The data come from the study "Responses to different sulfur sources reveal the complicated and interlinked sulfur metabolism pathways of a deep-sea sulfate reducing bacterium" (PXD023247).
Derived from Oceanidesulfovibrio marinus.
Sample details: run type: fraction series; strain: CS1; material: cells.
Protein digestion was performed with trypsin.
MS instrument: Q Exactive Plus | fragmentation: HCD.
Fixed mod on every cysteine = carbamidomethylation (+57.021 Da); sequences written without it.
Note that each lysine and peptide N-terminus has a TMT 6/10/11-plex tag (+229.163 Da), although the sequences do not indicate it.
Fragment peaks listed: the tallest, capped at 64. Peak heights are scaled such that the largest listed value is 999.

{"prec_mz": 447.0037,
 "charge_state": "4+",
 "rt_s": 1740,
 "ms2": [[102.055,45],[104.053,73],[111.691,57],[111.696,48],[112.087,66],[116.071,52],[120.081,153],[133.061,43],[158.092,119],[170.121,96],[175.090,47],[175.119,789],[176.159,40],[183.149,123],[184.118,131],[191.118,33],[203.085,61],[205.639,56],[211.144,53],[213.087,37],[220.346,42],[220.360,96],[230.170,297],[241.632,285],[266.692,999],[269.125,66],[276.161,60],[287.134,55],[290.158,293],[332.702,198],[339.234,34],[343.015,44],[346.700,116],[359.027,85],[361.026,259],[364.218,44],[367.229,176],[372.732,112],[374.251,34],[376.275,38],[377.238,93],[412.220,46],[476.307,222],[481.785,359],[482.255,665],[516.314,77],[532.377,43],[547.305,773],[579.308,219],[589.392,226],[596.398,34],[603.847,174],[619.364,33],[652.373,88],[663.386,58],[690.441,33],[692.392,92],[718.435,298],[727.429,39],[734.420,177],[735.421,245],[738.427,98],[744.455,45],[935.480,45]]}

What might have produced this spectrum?
  HDPLMAFPDKR - 99%

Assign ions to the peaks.
| m/z | ion |
|---|---|
| 104.053 | imm M |
| 112.087 | imm R-NH3 |
| 120.081 | imm F |
| 158.092 | y1-NH3 |
| 175.090 | int. MA-CO |
| 175.119 | y1 |
| 183.149 | int. PL-CO |
| 184.118 | b1++ |
| 203.085 | int. MA |
| 211.144 | int. PL |
| 213.087 | int. DP |
| 230.170 | tag ion |
| 241.632 | b2++ |
| 266.692 | y2++ |
| 290.158 | b3++ |
| 339.234 | a1 |
| 346.700 | b4++ |
| 364.218 | y4-NH3++ |
| 367.229 | b1 |
| 372.732 | y4++ |
| 412.220 | b5++ |
| 481.785 | y6++ |
| 482.255 | b2 |
| 532.377 | y2 |
| 547.305 | y7++ |
| 579.308 | b3 |
| 603.847 | y8++ |
| 652.373 | y9++ |
| 692.392 | b4 |
| 727.429 | y4-NH3 |
| 744.455 | y4 |

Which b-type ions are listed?
b1, b2, b3, b4 and b5.

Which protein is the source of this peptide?
Thiosulfate reductase (E8L03_06385, A0ABX6NEI8), residues 397 to 407; it is shared, with other genes numbering 1.

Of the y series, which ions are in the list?
y1, y2, y4, y6, y7, y8 and y9.

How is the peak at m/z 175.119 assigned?
m/z 175.119 is due to y1, that is, the last residue (R), charge 1+.